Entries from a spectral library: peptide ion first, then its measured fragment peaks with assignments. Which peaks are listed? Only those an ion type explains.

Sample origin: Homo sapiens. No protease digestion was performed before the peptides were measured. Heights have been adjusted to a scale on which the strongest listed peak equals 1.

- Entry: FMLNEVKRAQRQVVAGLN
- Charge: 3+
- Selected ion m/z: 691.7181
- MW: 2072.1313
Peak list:
[143.1167,0.10] <internal VA-CO>
[171.1114,0.09] <internal VA>
[228.1333,0.13] <y2-H2O>
[229.1173,0.08] <y2-NH3>
[244.0915,0.08] <internal NE>
[246.1429,0.08] <y2>
[251.1207,1.00] <a2>
[279.1153,0.41] <b2>
[286.1377,0.06] <y3-NH3>
[343.1606,0.05] <internal NEV>
[357.1751,0.06] <y4-NH3>
[661.8838,0.06] <y12-NH3²⁺>
[687.3749,0.04] <b11²⁺>
[687.8788,0.05] <b11²⁺ isotope>
[711.4210,0.14] <y13-NH3²⁺>
[719.9260,0.09] <y13²⁺>
[775.4496,0.26] <y14-H2O²⁺>
[775.9446,0.31] <y14-NH3²⁺>
[784.4577,0.14] <y14²⁺>
[792.4173,0.06] <b13-NH3²⁺>
[800.9419,0.08] <b13²⁺>
[801.4428,0.09] <b13²⁺ isotope>
[832.4783,0.08] <y15-H2O²⁺>
[832.9639,0.32] <y15-NH3²⁺>
[841.4758,0.37] <y15²⁺>
[850.4738,0.05] <b14²⁺>
[885.9900,0.05] <b15²⁺>
[889.5034,0.77] <y16-NH3²⁺>
[898.0158,0.64] <y16²⁺>
[905.9941,0.08] <b16-NH3²⁺>
[906.4981,0.10] <b16-NH3²⁺ isotope>
[914.5027,0.56] <b16²⁺>
[955.0208,0.15] <y17-NH3²⁺>
[963.5417,0.10] <y17²⁺>
[964.0388,0.14] <y17²⁺ isotope>
[971.0482,0.05] <b17²⁺>
How sure: 99%

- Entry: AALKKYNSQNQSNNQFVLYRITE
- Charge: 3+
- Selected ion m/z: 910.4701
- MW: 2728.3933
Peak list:
[197.1286,0.08] <internal IT-H2O>
[198.0879,0.07] <internal SQ-H2O>
[202.0821,0.10] <internal NS>
[213.1591,0.07] <internal VL>
[215.1386,0.10] <internal IT>
[216.0974,0.17] <internal SQ>
[219.1498,0.06] <internal FV-CO>
[242.1862,0.22] <internal LK>
[243.1093,0.24] <internal QN>
[247.1445,0.06] <internal FV>
[249.1078,0.13] <y2>
[256.1657,0.10] <b3>
[257.1967,0.08] <internal KK>
[312.1290,0.06] <internal NSQ-H2O>
[320.1696,0.08] <internal YR>
[330.1413,0.09] <internal NSQ>
[357.1501,0.08] <internal NNQ>
[390.1786,0.06] <internal NQF>
[433.2578,0.06] <internal LYR>
[444.1837,0.10] <internal NSQN>
[512.3579,0.07] <b5>
[518.2933,0.36] <y4>
[559.8011,0.08] <b10²⁺>
[615.3143,0.09] <b11-NH3²⁺>
[675.4206,0.14] <b6>
[681.3577,0.63] <y5>
[781.3878,0.08] <b14²⁺>
[789.4626,0.11] <b7>
[794.4411,1.00] <y6>
[845.4218,0.10] <b15²⁺>
[863.4412,0.10] <y14²⁺>
[893.5108,1.00] <y7>
[987.5224,0.07] <b9-NH3>
[1004.5519,0.07] <b9>
[1040.5789,0.87] <y8>
[1118.5924,0.07] <b10>
[1168.6383,0.33] <y9>
[1229.6259,0.07] <b11-NH3>
[1282.6836,0.26] <y10>
[1379.7051,0.06] <y11-NH3>
[1396.7234,0.25] <y11>
[1466.7284,0.12] <y12-NH3>
[1483.7505,0.32] <y12>
How sure: 99%

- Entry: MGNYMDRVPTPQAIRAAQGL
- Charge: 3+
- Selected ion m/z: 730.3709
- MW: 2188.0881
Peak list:
[161.0730,0.12] <a2>
[171.1120,0.21] <y2-H2O>
[189.0683,0.37] <b2>
[189.1225,0.25] <y2>
[297.1554,0.20] <internal PQA>
[299.1701,0.17] <y3-H2O>
[303.1107,0.52] <b3>
[504.2836,0.12] <y10-NH3²⁺>
[512.8007,0.14] <y10²⁺>
[615.3558,0.17] <y6>
[728.4410,0.25] <y7>
[739.4335,0.30] <y14²⁺>
[796.9481,0.27] <y15²⁺>
[799.4806,0.76] <y8>
[862.4662,0.56] <y16²⁺>
[868.3301,0.33] <b7>
[910.5070,0.15] <y9-NH3>
[927.5333,0.39] <y9>
[939.4205,0.24] <a8>
[943.9940,0.29] <y17²⁺>
[967.4142,0.15] <b8>
[1007.5479,0.13] <y10-NH3>
[1021.0180,0.19] <y19-NH3²⁺>
[1024.5897,1.00] <y10>
[1029.5289,0.32] <y19²⁺>
[1137.5195,0.31] <a10>
[1148.4847,0.09] <b10-NH3>
[1165.5107,0.22] <b10>
[1222.6753,0.34] <y12>
How sure: 99%